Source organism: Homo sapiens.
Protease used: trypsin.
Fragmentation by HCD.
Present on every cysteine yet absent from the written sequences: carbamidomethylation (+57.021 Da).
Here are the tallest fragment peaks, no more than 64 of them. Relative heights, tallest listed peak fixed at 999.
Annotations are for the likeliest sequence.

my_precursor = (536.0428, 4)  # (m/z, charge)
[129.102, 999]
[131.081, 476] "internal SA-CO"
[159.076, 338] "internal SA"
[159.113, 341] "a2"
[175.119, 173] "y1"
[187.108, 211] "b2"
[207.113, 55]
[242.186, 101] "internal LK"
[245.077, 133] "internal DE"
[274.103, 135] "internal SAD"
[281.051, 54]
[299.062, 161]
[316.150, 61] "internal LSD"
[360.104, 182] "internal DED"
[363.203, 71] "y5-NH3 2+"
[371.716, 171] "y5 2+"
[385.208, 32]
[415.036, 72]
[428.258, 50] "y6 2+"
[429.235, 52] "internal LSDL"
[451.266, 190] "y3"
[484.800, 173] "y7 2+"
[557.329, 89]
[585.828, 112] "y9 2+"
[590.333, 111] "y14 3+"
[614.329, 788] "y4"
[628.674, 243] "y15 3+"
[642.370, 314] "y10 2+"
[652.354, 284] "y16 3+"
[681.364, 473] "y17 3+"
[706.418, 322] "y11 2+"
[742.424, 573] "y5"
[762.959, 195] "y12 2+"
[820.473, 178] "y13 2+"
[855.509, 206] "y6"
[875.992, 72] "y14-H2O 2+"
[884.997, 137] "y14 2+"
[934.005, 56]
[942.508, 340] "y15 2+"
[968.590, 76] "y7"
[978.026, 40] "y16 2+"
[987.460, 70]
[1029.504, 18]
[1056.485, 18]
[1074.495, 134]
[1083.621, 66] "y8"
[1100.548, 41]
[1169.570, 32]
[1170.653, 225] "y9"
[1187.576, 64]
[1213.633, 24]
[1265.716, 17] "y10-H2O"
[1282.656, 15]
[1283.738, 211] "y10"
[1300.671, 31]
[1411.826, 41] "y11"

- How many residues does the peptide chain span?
  Residues: 18.

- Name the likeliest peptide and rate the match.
  VSADEDLKLSDLLKYYLR
Conf.: 0.99

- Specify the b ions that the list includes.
  b2.

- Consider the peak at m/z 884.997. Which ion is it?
  The peak at m/z 884.997 comes from y14 2+, that is, the last 14 residues (EDLKLSDLLKYYLR), charge 2+.

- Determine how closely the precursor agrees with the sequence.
  The m/z calculates to 536.0427, so the error is +0.2 ppm.

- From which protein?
  Sorting nexin-6 (SNX6, Q9UNH7), residues 284 to 301.